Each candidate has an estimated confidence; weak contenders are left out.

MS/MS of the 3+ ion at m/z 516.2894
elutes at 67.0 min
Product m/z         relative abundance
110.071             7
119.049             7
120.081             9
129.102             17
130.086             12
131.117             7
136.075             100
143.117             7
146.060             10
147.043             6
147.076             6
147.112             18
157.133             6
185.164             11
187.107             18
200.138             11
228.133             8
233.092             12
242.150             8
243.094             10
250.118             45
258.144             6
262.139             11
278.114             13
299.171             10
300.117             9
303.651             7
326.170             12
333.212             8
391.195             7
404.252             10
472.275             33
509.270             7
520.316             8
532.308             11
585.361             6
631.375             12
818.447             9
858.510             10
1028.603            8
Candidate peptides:
  NYIQGINLVQAK[Carboxymethyl]K	fair, 75%
Peak identities:
  129.102 y1-18
  130.086 y1-17
  136.075 imm(Y)
  147.112 y1
  200.138 int. IN-28
  228.133 int. IN
  242.150 int. IQ
  250.118 a2
  258.144 y4-17^2+
  278.114 b2
  299.171 int. IQG
  333.212 y2
  391.195 b3
  404.252 y3
  532.308 y4
  631.375 y5
  858.510 y7
  1028.603 y9

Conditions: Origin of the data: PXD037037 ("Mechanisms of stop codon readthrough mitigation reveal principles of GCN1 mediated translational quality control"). The study covers Caenorhabditis elegans and Homo sapiens. Digest: trypsin. Instrument and fragmentation method: Q Exactive HF, HCD.